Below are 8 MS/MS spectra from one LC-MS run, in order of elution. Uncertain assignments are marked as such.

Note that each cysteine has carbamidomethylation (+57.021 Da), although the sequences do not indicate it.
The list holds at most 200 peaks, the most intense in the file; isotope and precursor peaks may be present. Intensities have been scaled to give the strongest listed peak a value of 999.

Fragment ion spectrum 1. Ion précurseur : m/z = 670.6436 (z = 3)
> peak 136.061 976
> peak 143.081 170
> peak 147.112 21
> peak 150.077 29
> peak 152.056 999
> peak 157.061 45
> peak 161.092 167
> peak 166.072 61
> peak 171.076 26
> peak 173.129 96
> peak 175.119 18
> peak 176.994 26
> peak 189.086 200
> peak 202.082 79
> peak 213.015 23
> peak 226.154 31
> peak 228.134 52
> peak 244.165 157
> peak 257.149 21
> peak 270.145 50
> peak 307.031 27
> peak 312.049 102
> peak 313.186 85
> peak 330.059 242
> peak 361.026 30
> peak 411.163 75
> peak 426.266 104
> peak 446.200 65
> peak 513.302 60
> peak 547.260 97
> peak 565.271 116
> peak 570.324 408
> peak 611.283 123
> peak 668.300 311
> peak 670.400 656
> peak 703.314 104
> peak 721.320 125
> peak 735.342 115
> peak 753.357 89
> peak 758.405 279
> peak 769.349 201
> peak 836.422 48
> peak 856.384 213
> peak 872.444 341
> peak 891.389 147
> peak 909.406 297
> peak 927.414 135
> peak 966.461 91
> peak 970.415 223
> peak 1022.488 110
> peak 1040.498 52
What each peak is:
147.112: y1
244.165: y2
411.163: y3
611.283: y5
668.300: y6
769.349: y7
856.384: y8
970.415: y9
189.086: b2
753.357: b8
927.414: b10
1040.498: b11
226.154: y2-H2O
313.186: y3-H3PO4
426.266: y4-H3PO4
513.302: y5-H3PO4
570.324: y6-H3PO4
758.405: y8-H3PO4
872.444: y9-H3PO4
171.076: b2-H2O
735.342: b8-H2O
909.406: b10-H2O
1022.488: b11-H2O
161.092: a2
202.082: internal NS
228.134: internal LN
565.271: internal PSHGSV
Hits:
1. STPSHGSVSSLNSTGSLS(+79.97)PK - 99%
Modifications: phosphorylation on S18
Calculated mass: 2008.9103 Da
Mass error: -0.7 ppm
Bond coverage: 11 of 19
Order not shown by the fragments: S1-T2, P3-V8, S16-L17

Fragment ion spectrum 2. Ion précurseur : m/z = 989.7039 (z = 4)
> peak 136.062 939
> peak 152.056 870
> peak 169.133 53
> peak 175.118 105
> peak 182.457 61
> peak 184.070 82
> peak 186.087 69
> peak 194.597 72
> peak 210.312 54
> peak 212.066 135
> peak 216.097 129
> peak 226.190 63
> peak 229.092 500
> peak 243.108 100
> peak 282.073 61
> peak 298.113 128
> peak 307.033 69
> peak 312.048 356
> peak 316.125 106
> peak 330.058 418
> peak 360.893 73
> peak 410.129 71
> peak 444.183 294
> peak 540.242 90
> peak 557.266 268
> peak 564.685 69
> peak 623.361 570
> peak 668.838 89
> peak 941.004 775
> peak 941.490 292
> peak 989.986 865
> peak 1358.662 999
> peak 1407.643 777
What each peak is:
175.118: y1
623.361: y5
1407.643: y27²⁺
229.092: b2
316.125: b3
444.183: b4
557.266: b5
668.838: y13-H3PO4²⁺
1358.662: y27-H3PO4²⁺
212.066: b2-NH3
298.113: b3-H2O
540.242: b5-NH3
186.087: internal GQ
216.097: internal SQ
243.108: internal QN
Hits:
1. NNSQIASGQNQPQAAAGSHQLSM(+15.99)GQPHNAAGPS(+79.97)PHTLR - 55%

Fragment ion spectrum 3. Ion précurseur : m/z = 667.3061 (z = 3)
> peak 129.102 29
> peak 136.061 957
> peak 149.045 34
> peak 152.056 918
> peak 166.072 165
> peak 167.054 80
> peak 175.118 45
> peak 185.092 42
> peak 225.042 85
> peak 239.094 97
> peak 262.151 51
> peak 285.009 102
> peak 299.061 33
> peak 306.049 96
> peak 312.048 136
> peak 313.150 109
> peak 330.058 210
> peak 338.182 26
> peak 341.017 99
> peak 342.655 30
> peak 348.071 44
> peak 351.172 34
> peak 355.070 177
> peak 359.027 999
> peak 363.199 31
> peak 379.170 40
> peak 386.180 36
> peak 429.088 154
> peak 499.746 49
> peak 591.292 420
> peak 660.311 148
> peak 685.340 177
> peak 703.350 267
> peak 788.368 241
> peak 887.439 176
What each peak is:
175.118: y1
262.151: y2
363.199: y3
591.292: y5
379.170: b4
703.350: b7
887.439: b9
660.311: y6-H3PO4
788.368: y7-H3PO4
685.340: b7-H2O
499.746: b10-NH3²⁺
313.150: internal SPQ
Hits:
1. GPHSPQVPSQVQS(+79.97)PMTSR - 99%
Modifications: phosphorylation on S13
Calculated mass: 1998.8983 Da
Mass error: -0.9 ppm
Bond coverage: 7 of 17
Order not shown by the fragments: G1-S4, P5-V7, P8-S9, Q10-S13, P14-M15

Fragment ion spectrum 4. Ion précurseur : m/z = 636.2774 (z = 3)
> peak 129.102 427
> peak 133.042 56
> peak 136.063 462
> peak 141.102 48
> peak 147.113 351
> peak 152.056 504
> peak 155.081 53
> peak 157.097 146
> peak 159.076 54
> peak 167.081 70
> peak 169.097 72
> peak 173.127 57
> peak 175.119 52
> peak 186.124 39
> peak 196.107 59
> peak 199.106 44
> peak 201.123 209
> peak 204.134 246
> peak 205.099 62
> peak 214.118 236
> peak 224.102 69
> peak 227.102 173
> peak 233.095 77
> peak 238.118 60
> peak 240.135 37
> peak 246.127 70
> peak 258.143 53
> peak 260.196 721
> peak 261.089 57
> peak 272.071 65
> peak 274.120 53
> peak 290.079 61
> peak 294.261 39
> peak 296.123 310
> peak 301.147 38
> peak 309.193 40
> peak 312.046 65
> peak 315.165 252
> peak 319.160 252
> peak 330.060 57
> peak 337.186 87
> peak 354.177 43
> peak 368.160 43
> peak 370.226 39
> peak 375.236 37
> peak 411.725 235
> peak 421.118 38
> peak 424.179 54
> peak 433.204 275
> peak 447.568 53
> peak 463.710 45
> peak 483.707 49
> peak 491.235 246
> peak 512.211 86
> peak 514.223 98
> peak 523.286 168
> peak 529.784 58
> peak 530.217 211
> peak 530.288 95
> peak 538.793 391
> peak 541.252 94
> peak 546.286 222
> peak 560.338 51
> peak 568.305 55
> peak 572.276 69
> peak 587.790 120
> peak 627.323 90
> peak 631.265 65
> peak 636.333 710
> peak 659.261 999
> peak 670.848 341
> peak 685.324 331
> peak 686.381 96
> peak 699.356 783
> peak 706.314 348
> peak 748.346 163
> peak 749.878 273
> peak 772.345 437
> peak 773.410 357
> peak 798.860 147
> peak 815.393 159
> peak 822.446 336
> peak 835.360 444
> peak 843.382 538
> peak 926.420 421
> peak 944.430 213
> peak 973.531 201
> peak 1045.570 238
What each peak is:
147.113: y1
260.196: y2
560.338: y5
214.118: b3
315.165: b4
129.102: y1-H2O
686.381: y7-H3PO4
773.410: y8-H3PO4
973.531: y10-H3PO4
196.107: b3-H2O
354.177: b5-H2O
186.124: a3
Hits:
1. GGVTGS(+79.97)PEASISGS(+79.97)KGDLK - 55%
2. GGVTGS(+79.97)PEASIS(+79.97)GSKGDLK - 25%
The doubt is over which residue is modified.
Apparently also in the isolation window: EREDEIATMECINNGK (3+), giving y2 204.134, b4 530.217, b5 659.261, b6 772.345, b7 843.382, b8 944.430

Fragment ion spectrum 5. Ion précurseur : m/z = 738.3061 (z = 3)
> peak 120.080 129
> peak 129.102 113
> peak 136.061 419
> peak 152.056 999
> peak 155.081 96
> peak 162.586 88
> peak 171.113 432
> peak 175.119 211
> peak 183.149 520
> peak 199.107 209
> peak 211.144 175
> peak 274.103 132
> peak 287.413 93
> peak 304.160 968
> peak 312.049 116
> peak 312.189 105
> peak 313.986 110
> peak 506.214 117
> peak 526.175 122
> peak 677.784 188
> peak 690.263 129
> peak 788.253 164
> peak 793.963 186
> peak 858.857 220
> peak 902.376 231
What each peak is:
175.119: y1
304.160: y2
506.214: y4
788.253: y6
199.107: b2
312.189: b3
690.263: y6-H3PO4
677.784: y12-H3PO4²⁺
858.857: y15-H3PO4²⁺
902.376: y16-H3PO4²⁺
171.113: a2
183.149: internal PL-CO
211.144: internal PL
120.080: F immonium
Hits:
1. TPLSFTNPLHSDDS(+79.97)DSDER - 75%
2. TPLSFTNPLHSDDSDS(+79.97)DER - 10%
The doubt is over which residue is modified.

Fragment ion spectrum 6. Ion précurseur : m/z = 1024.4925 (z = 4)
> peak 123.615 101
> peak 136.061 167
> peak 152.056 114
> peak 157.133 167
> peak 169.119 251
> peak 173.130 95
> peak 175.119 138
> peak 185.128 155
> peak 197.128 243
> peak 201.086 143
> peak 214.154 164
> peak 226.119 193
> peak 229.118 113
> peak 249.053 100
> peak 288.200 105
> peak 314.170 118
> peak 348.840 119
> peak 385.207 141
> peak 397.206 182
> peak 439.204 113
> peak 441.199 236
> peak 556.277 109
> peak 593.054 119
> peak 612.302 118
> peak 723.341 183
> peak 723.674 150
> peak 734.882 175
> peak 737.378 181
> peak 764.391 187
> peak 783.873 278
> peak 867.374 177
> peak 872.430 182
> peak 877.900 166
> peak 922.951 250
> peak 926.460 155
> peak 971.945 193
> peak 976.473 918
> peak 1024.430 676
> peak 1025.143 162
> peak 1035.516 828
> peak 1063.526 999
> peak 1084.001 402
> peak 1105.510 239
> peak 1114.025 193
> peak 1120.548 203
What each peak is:
175.119: y1
288.200: y2
764.391: y6
976.473: y8
783.873: y13²⁺
877.900: y15²⁺
971.945: y17²⁺
723.341: y19³⁺
185.128: b2
314.170: b3
385.207: b4
737.378: b8
734.882: y13-H3PO4²⁺
872.430: y16-H3PO4²⁺
922.951: y17-H3PO4²⁺
1035.516: y19-H3PO4²⁺
1120.548: y21-H3PO4²⁺
157.133: a2
197.128: internal PV
201.086: internal AE
226.119: internal PQ
229.118: internal VE
441.199: internal PVED
723.674: y19³⁺ iso1
Hits:
1. LAEAPSPAPTPSPTPVEDLGPQTSTSPGRLS(+79.97)PDFAEELR - 90%
Modifications: phosphorylation on S31
Calculated mass: 4093.9522 Da
Mass error: -2.7 ppm
Bond coverage: 12 of 38
Order not shown by the fragments: L1-A2, P5-A8, P9-G20, P21-Q22, T23-S24, T25-S26, P27-S31, P32-D33, F34-E37

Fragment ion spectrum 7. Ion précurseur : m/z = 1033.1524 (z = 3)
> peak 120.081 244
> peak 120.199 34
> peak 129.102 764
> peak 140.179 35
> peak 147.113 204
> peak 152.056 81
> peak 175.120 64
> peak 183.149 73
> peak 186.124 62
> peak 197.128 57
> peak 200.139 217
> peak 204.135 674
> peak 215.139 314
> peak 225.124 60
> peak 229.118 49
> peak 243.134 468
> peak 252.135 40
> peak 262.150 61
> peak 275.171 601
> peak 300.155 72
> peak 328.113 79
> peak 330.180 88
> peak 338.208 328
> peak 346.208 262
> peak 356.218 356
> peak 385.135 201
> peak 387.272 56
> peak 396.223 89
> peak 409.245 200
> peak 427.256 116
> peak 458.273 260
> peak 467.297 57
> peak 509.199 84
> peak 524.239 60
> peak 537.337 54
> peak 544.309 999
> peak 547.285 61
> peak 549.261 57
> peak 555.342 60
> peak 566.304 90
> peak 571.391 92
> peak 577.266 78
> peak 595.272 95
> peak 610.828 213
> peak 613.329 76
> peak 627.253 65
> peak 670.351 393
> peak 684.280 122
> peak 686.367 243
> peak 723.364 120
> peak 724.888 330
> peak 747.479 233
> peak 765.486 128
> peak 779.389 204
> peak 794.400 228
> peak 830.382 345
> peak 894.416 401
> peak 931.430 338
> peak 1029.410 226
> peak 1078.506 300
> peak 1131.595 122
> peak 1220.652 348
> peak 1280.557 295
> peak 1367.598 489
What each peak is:
147.113: y1
204.135: y2
275.171: y3
346.208: y4
544.309: y6
1029.410: y10
243.134: b2
356.218: b3
427.256: b4
765.486: b7
1220.652: b12
610.828: b12²⁺
724.888: b14²⁺
129.102: y1-H2O
186.124: y2-H2O
613.329: y7-H3PO4
670.351: y8-H3PO4
830.382: y9-H3PO4
931.430: y10-H3PO4
1078.506: y11-H3PO4
1280.557: y13-H3PO4
1367.598: y14-H3PO4
225.124: b2-H2O
338.208: b3-H2O
409.245: b4-H2O
537.337: b5-H2O
747.479: b7-H2O
1131.595: b11-H2O
566.304: b11-H2O²⁺
215.139: a2
200.139: internal AK
229.118: internal ID
300.155: internal DAI
328.113: internal PDD
385.135: internal GPDD
595.272: internal PIGPDD
120.081: F immonium
Hits:
1. ELLAKPIGPDDAIDALSSDFTCGS(+79.97)PTAAGK - 99%
Modifications: phosphorylation on S24
Calculated mass: 3096.4363 Da
Mass error: -0.3 ppm
Bond coverage: 12 of 29
Order not shown by the fragments: E1-L2, K5-I7, G8-A12, I13-D14, A15-F20, T21-S24, P25-T26

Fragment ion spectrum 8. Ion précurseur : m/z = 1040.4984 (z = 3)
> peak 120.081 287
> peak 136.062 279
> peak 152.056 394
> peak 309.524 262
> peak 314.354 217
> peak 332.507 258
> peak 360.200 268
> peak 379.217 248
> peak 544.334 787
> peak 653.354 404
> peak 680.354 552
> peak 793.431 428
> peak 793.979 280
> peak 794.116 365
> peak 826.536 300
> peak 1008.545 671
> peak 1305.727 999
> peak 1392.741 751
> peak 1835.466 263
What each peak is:
680.354: y6
793.431: y7
1008.545: y9
1305.727: y12
653.354: y12²⁺
1392.741: y13
120.081: F immonium
Hits:
1. FNGS(+79.97)TEALDKLDADAVSPTVSQLSAVFEK - 35%
2. FNGST(+79.97)EALDKLDADAVSPTVSQLSAVFEK - 20%
The doubt is over which residue is modified.

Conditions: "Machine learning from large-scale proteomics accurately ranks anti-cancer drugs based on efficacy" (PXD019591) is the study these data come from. Sample source (organism): Homo sapiens. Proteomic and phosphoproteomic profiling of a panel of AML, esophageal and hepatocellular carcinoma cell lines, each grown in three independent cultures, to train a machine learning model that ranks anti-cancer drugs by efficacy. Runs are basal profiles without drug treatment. Recorded for this sample: material: cancer cell line. Cleavage enzyme: trypsin. Instrument | Q Exactive Plus.